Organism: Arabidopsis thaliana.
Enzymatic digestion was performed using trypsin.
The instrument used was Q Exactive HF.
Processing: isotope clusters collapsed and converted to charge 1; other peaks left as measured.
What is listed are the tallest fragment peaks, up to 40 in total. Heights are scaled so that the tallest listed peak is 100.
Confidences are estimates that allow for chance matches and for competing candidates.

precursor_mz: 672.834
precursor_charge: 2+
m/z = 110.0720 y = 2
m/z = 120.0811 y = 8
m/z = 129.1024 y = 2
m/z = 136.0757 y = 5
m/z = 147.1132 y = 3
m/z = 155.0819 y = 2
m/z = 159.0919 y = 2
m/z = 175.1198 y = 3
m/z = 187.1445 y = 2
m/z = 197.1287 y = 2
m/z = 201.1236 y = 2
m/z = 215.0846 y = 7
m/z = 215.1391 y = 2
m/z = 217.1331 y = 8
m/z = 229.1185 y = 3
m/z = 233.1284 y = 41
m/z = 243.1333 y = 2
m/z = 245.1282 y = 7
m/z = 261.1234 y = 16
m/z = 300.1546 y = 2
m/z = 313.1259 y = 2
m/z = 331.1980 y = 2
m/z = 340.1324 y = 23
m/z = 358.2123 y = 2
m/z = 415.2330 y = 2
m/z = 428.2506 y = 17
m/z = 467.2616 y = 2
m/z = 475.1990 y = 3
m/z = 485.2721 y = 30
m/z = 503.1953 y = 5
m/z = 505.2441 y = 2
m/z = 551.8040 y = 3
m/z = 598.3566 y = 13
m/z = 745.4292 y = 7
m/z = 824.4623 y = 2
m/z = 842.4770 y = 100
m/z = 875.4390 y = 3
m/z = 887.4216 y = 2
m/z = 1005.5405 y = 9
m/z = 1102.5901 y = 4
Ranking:
1. C[Pyro-carbamidomethyl]VPYPFIGPPSK: fair, 75%
Measured neutral mass: 1343.653 Da
Interpreted peaks: 120.0811 imm(F), 129.1024 y1-H2O, 136.0757 imm(Y), 147.1132 y1, 155.0819 int. GP, 197.1287 int. VP, 215.0846 a2, 217.1331 int. PF-CO, 233.1284 int. PY-CO, 245.1282 int. PF, 261.1234 int. PY, 331.1980 y3, 340.1324 b3, 358.2123 int. PFI, 415.2330 int. PFIG, 428.2506 y4, 467.2616 y5-H2O, 475.1990 a4, 485.2721 y5, 503.1953 b4, 505.2441 int. PYPF, 551.8040 y10^2+, 598.3566 y6, 745.4292 y7, 824.4623 y8-H2O, 842.4770 y8, 1005.5405 y9, 1102.5901 y10